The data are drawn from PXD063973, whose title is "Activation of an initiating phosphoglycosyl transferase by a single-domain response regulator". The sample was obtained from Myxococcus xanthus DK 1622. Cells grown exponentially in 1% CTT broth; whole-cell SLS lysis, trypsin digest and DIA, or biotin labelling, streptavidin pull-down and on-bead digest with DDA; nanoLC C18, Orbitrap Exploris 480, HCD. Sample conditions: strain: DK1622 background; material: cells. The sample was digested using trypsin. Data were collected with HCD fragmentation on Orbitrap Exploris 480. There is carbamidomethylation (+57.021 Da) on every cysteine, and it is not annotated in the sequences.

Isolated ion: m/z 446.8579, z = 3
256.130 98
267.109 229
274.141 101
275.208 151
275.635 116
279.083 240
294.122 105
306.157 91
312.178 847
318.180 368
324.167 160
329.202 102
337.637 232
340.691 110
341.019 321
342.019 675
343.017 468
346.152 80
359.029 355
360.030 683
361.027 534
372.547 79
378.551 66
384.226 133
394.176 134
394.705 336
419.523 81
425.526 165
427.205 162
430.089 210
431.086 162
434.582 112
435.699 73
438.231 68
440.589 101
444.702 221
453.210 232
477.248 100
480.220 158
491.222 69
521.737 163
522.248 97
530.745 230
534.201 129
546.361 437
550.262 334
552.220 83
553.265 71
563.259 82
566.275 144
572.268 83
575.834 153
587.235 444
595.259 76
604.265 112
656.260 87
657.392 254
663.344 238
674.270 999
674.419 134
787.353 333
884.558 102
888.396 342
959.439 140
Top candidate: MM(+15.99)TATLSCDHR
Estimated probability: 80%
Other possibilities: M(+15.99)MTATLSCDHR - 15%
Protein match: Acetyltransferase component of pyruvate dehydrogenase complex (pdhC, Q1D8Y6)
Location: 491-501
Measured neutral mass: 1337.552 Da
Peak assignments, assuming the first: 256.130 int. TAT-H2O, 274.141 int. TAT, 279.083 b2, 294.122 y4^2, 312.178 y2, 337.637 y5^2, 394.176 y6^2, 425.526 p-CH4SO^3, 427.205 y3, 435.699 y7-H2O^2, 444.702 y7^2, 480.220 y8^2, 521.737 y9-H2O^2, 530.745 y9^2, 534.201 b5-H2O, 552.220 b5, 572.268 y10-CH4SO^2, 587.235 y4, 595.259 y10-H2O^2, 604.265 y10^2, 656.260 y5-H2O, 674.270 y5, 787.353 y6, 888.396 y7, 959.439 y8